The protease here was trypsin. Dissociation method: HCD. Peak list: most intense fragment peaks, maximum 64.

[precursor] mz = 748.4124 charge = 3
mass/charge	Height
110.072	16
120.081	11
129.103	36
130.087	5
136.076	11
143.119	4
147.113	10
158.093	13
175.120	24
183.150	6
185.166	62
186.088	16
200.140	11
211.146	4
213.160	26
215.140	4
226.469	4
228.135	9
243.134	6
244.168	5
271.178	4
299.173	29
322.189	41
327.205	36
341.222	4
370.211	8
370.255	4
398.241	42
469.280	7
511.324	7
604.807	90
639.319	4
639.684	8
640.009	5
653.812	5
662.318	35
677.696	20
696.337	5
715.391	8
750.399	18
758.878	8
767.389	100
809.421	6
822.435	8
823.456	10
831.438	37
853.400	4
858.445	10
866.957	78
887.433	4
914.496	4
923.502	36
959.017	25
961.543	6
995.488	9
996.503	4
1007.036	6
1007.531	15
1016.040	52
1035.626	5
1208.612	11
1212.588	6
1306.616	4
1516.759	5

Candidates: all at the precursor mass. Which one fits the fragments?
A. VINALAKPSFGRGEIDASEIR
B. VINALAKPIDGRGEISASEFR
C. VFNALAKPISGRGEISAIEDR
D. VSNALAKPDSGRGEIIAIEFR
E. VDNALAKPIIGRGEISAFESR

Select B (VINALAKPIDGRGEISASEFR).

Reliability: 99%
Identified fragments: F immonium 120.081 | y1-NH3 158.093 | y1 175.120 | int PI-CO 183.150 | a2 185.166 | int NA 186.088 | int AK 200.140 | int PI 211.146 | b2 213.160 | int EI-CO 215.140 | int IN 228.135 | int EI 243.134 | int INA 299.173 | y2 322.189 | b3 327.205 | int NALA 370.211 | b4 398.241 | b5 511.324 | y11++ 604.807 | y18+++ 639.684 | y12-NH3++ 653.812 | y12++ 662.318 | y19+++ 677.696 | y6 696.337 | y20+++ 715.391 | y14-NH3++ 758.878 | y14++ 767.389 | y7 809.421 | y15-H2O++ 822.435 | y15++ 831.438 | y16-NH3++ 858.445 | y16++ 866.957 | y17-H2O++ 914.496 | y17++ 923.502 | y18++ 959.017 | y9 995.488 | y19-H2O++ 1007.036 | y19-NH3++ 1007.531 | y19++ 1016.040 | b10 1035.626 | y11 1208.612 | y12-NH3 1306.616 | y14-NH3 1516.759